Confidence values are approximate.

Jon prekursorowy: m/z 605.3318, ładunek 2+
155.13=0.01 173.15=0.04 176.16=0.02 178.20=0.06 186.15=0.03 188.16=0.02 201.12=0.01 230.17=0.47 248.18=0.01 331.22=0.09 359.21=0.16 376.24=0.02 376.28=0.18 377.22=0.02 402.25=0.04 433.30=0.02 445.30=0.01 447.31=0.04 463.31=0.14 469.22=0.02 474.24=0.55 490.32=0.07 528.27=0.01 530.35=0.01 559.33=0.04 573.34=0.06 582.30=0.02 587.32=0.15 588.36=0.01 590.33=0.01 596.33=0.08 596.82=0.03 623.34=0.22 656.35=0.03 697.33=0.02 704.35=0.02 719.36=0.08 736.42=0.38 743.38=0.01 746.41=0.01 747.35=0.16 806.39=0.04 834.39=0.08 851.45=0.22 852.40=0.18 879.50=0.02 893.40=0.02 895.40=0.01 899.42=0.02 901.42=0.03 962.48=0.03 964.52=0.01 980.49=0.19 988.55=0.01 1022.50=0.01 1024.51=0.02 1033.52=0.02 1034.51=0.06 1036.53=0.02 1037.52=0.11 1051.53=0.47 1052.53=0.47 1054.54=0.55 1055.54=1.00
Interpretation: (+229.16)-EDAMASK(+229.16), probability 75% or other, probability 25%
Neutral mass: 1208.649 Da
Fragment ions: 474.24 is b2 | 230.17 is whole tag | 736.42 is y5 | 851.45 is y6 | 376.28 is y1 | 747.35 is b5 | 359.21 is b1 | 463.31 is y2 | 331.22 is a1 | 596.33 is p-H2O^2 | 719.36 is a5 | 834.39 is b6 | 806.39 is a6 | 596.82 is p-NH3^2 | 445.30 is y2-H2O

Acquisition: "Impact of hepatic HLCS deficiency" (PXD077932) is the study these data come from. Biological source: Mus musculus. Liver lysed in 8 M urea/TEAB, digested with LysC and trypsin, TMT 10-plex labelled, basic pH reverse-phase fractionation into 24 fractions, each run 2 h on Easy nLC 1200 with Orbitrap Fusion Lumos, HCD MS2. Experimental condition: run type: fraction series; material: liver; genotype: Hlcs floxed; time: 24 h fasted; tmt mix: eGFP-injected control and iCre-injected Hlcs liver knockout; fraction: 17. Peptides were generated by digestion with trypsin. MS/MS on Orbitrap Fusion Lumos, fragmentation by HCD.